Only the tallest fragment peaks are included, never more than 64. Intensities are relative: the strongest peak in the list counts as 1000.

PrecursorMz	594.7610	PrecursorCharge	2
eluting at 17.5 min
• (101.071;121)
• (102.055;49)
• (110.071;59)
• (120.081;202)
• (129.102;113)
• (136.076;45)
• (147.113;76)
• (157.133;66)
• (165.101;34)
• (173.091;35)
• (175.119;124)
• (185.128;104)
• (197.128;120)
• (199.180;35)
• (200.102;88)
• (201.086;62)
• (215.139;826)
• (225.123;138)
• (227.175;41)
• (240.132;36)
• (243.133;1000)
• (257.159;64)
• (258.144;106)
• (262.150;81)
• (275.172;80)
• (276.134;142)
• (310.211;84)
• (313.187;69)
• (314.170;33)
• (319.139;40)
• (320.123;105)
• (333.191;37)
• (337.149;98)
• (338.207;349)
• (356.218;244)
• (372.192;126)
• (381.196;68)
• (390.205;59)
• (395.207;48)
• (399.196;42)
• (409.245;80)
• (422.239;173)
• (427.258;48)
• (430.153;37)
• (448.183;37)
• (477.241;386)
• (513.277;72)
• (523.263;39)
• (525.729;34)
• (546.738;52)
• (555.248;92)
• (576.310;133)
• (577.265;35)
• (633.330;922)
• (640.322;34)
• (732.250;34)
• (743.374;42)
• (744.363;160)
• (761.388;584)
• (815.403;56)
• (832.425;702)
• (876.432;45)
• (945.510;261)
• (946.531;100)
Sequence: no confident match

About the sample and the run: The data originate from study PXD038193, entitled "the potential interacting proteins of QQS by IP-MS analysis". Sample origin: Arabidopsis thaliana. The sample: material: anthers; time: flower stage 12-15; genotype: QQS overexpression (35S:QQS-Flag); extract: anti-FLAG immunoprecipitation. Proteins were subjected to digestion with trypsin. Peptides were fragmented with HCD and the spectra were recorded on LTQ.